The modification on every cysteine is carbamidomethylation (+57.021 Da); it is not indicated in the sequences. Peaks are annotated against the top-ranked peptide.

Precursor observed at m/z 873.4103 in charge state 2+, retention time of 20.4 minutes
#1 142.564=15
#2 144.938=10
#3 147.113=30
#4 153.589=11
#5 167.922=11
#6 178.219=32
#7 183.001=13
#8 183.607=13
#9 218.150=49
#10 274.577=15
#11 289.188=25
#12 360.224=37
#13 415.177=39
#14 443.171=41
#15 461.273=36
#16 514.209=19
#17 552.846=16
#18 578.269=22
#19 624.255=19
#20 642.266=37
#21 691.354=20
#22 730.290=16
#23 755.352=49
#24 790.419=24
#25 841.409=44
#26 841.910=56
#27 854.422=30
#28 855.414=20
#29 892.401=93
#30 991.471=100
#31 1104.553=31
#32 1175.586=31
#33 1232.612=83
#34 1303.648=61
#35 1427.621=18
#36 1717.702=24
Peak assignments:
y1 147.113
y2 218.150
y3 289.188
y4 360.224
y5 461.273
y10 892.401
y11 991.471
y12 1104.553
y13 1175.586
y14 1232.612
y15 1303.648
b4 443.171
b5 514.209
b7 642.266
b8 755.352
b9 854.422
b7-64 578.269
b7-18 624.255
b8-64 691.354
b9-64 790.419
a4 415.177
prec-64^2+ 841.409
prec-64^2+ isotope 841.910
Call: TM[+15.9949]GHAGAIVGGSDDTAAAK
Probability correct: 99%
Modifications: oxidation on M2; Formula: C70H116N22O28S; Mass error: +0.6 ppm; Cleavages seen: 11 of 18; Protein: Succinate--CoA ligase [ADP-forming] subunit alpha (sucD, A5FFV4); Protein positions: 245-263; Species: Flavobacterium johnsoniae; Measured neutral mass: 1744.806 Da

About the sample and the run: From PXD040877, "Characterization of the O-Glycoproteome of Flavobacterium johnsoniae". Organism: Flavobacterium johnsoniae UW101. Conditions of this sample: strain: UW101; extract: SDS-PAGE gel bands, trypsin digest. enzyme=trypsin. The data come from Orbitrap Fusion Lumos.